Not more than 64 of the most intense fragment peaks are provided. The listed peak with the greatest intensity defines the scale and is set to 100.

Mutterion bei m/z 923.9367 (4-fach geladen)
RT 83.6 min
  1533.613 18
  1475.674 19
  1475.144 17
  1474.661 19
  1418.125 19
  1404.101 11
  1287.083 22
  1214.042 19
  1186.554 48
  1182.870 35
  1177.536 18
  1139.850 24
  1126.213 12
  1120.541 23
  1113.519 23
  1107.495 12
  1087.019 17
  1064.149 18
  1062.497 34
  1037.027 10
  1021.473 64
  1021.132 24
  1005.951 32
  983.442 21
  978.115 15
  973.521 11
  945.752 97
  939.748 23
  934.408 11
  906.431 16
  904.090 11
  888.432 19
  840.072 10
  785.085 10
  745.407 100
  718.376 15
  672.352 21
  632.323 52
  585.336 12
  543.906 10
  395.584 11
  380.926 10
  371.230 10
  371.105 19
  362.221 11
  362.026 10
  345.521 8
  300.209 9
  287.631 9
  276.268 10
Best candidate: SKEDLVSQGFTEFTIEDFHNTFM(ox)DLIEQVEK, 90%
Modified residues: oxidation on M23; Error: -1.7 ppm; Share of listed intensity explained: 63%; Bonds covered: 13 of 30; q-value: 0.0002; Precursor neutral mass: 3691.718 Da; Order not fixed by the main ion series: S1-V6, S7-E12, F13-T14, D17-F22, Q28-V29
Peak identities: 632.323 (y5), 745.407 (y6), 973.521 (y8), 1120.541 (y9), 1005.951 (y16^2), 1062.497 (y17^2), 1186.554 (y19^2), 672.352 (b6), 906.431 (b16^2), 1287.083 (b22^2), 1418.125 (b24^2), 945.752 (b24^3), 1474.661 (b25^2), 983.442 (b25^3), 1021.132 (b26^3), 1064.149 (b27^3), 1139.850 (b29^3), 1182.870 (b30^3), 1177.536 (y19-18^2), 1021.473 (b26^3+i)

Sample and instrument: The sample originates from Homo sapiens. The sample: material: cerebral cortex; time: adult. The digest was prepared with trypsin. Acquired on LTQ Orbitrap Velos with CID.